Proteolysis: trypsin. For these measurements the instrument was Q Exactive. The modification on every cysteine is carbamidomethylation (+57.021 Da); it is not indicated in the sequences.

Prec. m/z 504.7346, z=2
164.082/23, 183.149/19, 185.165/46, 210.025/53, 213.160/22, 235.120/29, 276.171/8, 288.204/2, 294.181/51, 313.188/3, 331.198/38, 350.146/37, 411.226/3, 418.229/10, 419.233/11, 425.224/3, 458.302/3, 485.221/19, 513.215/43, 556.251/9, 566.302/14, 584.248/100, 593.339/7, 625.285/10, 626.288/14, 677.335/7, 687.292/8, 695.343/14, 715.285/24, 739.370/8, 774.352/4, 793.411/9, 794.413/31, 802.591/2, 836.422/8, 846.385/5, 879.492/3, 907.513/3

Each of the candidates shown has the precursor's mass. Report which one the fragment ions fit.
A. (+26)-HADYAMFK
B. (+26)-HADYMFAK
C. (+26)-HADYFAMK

(+26)-HADYAMFK, option A.

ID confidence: probable, 90%
Identified fragments:
294.181,y(2) +FK
425.224,y(3) +M
774.352,y(6) +DYA
164.082,b(1) +(+26)-H
235.120,b(2) +A
350.146,b(3) +D
513.215,b(4) +Y
584.248,b(5) +A
715.285,b(6) +M
276.171,y(2)-H2O
556.251,a(5)
687.292,a(6)